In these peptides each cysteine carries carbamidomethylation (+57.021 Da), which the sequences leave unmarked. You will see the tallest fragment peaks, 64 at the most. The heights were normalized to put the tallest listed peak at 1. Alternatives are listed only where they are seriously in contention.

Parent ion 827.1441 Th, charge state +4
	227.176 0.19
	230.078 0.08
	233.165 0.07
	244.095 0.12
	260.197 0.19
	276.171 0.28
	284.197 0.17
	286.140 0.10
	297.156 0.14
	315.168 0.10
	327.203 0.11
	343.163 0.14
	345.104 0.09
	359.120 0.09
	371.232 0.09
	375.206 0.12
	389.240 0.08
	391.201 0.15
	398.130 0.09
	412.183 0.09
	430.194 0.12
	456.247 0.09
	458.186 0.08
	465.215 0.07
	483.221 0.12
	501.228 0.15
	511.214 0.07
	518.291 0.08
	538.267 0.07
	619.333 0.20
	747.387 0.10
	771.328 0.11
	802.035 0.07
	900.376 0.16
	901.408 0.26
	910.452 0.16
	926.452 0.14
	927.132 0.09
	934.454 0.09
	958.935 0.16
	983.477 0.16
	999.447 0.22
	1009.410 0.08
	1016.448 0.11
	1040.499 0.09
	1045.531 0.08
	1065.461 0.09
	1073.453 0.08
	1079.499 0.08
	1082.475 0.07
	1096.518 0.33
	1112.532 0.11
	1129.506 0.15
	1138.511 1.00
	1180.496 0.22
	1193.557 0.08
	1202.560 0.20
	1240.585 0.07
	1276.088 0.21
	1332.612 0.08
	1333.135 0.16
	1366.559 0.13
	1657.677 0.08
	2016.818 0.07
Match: ADGDGIILFKPFDDGRETFDGEYQTEELK
ID confidence: 0.99
Competing matches: nothing close
Elemental formula: C147H217N35O52 | Calculated mass: 3304.5412 Da | Mass error: +1.8 ppm | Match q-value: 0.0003 | Protein's organism: Trichuris suis | Observed mass: 3304.547 Da
Peak annotations: {"227.176": "internal II", "230.078": "internal GDG", "244.095": "b3+", "260.197": "y2+", "276.171": "internal FK", "284.197": "internal GII", "286.140": "internal DGI", "343.163": "internal GDGI", "345.104": "internal DGDG", "359.120": "b4+", "371.232": "y3-H2O+", "389.240": "y3+", "398.130": "b5-H2O+", "511.214": "b6-H2O+", "518.291": "y4+", "619.333": "y5+", "747.387": "y6+", "802.035": "y20+++", "901.408": "y15++", "910.452": "y7+", "926.452": "y23+++", "958.935": "y16++", "1016.448": "y17++", "1040.499": "y27+++", "1079.499": "y9-NH3+", "1096.518": "y9+", "1129.506": "y19-H2O++", "1138.511": "y19++", "1193.557": "y20-H2O++", "1202.560": "y20++", "1276.088": "y21++", "1332.612": "y22++"}

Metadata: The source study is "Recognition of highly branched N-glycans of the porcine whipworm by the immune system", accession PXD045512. The sample was obtained from Trichuris suis. Protease used: trypsin. Recorded on Q Exactive.